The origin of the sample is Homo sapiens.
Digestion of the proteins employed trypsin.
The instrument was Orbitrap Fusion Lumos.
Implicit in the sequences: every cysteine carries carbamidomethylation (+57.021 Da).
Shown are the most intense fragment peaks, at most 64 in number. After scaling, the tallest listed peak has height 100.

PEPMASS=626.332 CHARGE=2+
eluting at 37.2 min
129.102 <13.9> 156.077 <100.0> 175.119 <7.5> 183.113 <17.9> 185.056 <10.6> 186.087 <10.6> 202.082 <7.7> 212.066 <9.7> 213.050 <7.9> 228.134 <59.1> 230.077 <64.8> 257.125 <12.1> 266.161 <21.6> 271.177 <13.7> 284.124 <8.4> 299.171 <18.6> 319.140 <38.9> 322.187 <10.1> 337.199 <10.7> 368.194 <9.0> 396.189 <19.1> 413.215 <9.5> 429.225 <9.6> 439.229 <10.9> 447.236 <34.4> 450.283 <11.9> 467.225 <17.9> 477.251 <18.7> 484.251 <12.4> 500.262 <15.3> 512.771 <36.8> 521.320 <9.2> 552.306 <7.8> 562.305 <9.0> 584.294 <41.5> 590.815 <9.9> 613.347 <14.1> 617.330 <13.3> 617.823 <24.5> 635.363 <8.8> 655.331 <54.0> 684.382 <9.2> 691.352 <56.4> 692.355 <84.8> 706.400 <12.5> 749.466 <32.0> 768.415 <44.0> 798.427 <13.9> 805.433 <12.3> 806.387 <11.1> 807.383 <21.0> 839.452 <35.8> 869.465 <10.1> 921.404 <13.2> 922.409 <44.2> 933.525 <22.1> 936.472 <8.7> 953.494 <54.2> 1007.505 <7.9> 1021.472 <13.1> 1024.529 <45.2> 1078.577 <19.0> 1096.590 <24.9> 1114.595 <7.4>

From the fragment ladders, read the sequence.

Given a precursor m/z of 626.332 and a charge of 2+, the neutral mass equals 1250.649 Da.

We read the y series from the C-terminus, starting from water plus a proton (19.018):
y1 156.077: +137.059 = H
y2 319.140: +163.063 = Y
y3 447.236: +128.096 = K
y4 584.294: +137.058 = H
y5 655.331: +71.037 = A
y6 768.415: +113.084 = L/I
y7 839.452: +71.037 = A
y8 953.494: +114.042 = N
y9 1024.529: +71.035 = A
Interval from the last y ion to the full peptide (MH+): 227.13 = maybe A + R, or L/I + N, or Q + V; order not shown

Beginning at a proton (1.007), read the b ions from the N-terminus:
b(n) 228.134: +227.127 = maybe A + R, or L/I + N, or Q + V; order not shown
b(n) 299.171: +71.037 = A
b(n) 413.215: +114.044 = N
b(n) 484.251: +71.036 = A
b(n) 805.433: +321.182 = a gap, left open
b(n) 933.525: +128.092 = K
b(n) 1096.590: +163.065 = Y
From the last b ion to the whole peptide (MH+, less water): 137.06 = H

Sequence with mass gaps: {227.127}ANALAHKYH. I and L are not distinguished.

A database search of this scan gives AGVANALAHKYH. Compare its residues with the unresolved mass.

Gap 227.127 -> AGV (227.127)
Peptide mass: 1250.652 Da (calculated).

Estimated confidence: 0.99
Fragment matches:
156.077	y1
186.087	int(AN)
228.134	b3
257.125	int(ANA)
266.161	int(HK)
271.177	a4
299.171	b4
319.140	y2
322.187	int(LAH)
337.199	int(AHK)
396.189	b5-NH3
413.215	b5
429.225	y3-H2O
447.236	y3
450.283	int(LAHK)
467.225	b6-NH3
477.251	y8 2+
484.251	b6
500.262	int(AHKY)
512.771	y9 2+
562.305	y10 2+
584.294	y4
590.815	y11 2+
617.330	parent-H2O 2+
617.823	parent-NH3 2+
655.331	y5
768.415	y6
805.433	b9
839.452	y7
933.525	b10
936.472	y8-NH3
953.494	y8
1007.505	y9-NH3
1024.529	y9
1078.577	b11-H2O
1096.590	b11